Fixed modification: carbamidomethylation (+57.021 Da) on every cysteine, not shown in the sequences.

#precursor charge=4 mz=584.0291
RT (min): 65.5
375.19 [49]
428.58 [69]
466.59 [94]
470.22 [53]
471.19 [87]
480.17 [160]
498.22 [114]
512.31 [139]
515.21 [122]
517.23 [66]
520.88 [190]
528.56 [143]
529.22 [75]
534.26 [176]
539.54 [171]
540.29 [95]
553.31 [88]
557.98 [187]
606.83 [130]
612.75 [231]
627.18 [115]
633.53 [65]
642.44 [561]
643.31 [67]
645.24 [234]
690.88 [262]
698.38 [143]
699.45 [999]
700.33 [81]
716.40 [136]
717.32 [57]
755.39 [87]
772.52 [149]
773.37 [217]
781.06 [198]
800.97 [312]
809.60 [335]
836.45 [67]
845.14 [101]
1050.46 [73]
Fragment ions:
375.19,y3
512.31,y4
698.38,y5
471.19,y7^2+
529.22,y8^2+
642.44,y10^2+
428.58,y10^3+
699.45,y11^2+
466.59,y11^3+
781.06,y12^2+
809.60,y13^2+
845.14,y14^2+
612.75,y15^3+
498.22,b5
645.24,b6
716.40,b7
773.37,b8
1050.46,b10
633.53,y10-H2O^2+
480.17,b5-H2O
755.39,b8-H2O
470.22,a5
717.32,b7 isotope
Interpretation: GPETLFAGYNLNDNEWHTVR
Estimated probability: 0.99
PTMs: none; Chemical formula: C104H149N29O33; Monoisotopic mass: 2332.0873 Da; Matched intensity: 64%; Bond coverage: 11 of 19; Order not fixed by the main ion series: G1-L5, L11-N12, N14-E15, T18-R20

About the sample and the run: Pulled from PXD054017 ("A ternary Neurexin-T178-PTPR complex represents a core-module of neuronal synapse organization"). The study's record names Mus musculus and Rattus norvegicus. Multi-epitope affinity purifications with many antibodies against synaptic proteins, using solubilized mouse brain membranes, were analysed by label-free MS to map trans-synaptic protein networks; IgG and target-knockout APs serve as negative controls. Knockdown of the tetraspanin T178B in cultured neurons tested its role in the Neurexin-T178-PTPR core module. Sample conditions: material: brain membrane fraction; treatment: affinity purification with anti-NRX1-3; method: Orbitrap Elite, CID top10. The protein sample was treated with trypsin for digestion. Method used for fragmentation: CID. Low-resolution MS/MS; allow 0.5 m/z on fragment masses.